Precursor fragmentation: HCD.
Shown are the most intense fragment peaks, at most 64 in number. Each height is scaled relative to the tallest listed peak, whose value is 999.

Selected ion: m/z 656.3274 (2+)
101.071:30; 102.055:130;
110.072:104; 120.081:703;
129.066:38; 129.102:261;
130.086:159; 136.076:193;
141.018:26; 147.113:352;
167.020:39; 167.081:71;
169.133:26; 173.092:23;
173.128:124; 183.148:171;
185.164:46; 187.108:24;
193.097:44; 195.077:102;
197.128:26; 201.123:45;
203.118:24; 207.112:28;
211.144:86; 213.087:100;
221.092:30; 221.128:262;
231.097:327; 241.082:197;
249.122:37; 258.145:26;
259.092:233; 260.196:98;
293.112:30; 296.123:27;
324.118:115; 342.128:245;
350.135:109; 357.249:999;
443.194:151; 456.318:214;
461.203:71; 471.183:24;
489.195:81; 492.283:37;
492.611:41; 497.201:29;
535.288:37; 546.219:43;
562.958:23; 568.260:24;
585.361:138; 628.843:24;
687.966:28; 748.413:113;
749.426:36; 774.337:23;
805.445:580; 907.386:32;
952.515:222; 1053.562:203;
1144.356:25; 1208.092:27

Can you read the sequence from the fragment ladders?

The neutral mass of the precursor (m/z 656.3274, 2+) is 1310.640 Da.

Stepping through the y ions from the C-terminus, beginning from water plus a proton (19.018):
y1 147.113: +128.095 = K
y2 260.196: +113.083 = L/I
y3 357.249: +97.053 = P
y4 456.318: +99.069 = V
y5 585.361: +129.043 = E
y7 805.445: +220.084 = a gap that may be G + Y (this step gives no order)
y8 952.515: +147.070 = F
y9 1053.562: +101.047 = T
Beyond the last y ion, up to the whole peptide (MH+): 258.09 = a gap consistent with E + E

From these steps alone: <258.09>TF<220.084>EVPLK. I and L are not distinguished.

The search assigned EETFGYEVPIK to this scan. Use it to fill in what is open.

Gap 258.09 -> EE (258.085)
Gap 220.084 -> GY (220.085)
Its calculated mass is 1310.639 Da, and the precursor gives 1310.640.

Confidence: 0.99
Peaks accounted for: 357.249 -> y3; 120.081 -> immonium F; 805.445 -> y7; 147.113 -> y1; 231.097 -> a2; 221.128 -> internal TF-CO; 129.102 -> y1-H2O; 342.128 -> b3-H2O; 259.092 -> b2; 952.515 -> y8; 456.318 -> y4; 1053.562 -> y9; 241.082 -> b2-H2O; 136.076 -> immonium Y; 183.148 -> internal PI-CO; 130.086 -> y1-NH3; 585.361 -> y5; 102.055 -> a1; 350.135 -> internal GYE; 260.196 -> y2; 211.144 -> internal PI; 489.195 -> b4-H2O; 193.097 -> internal GY-CO; 546.219 -> b5-H2O; 249.122 -> internal TF; 293.112 -> internal YE; 221.092 -> internal GY; 497.201 -> internal FGYE; 197.128 -> internal VP; 169.133 -> internal VP-CO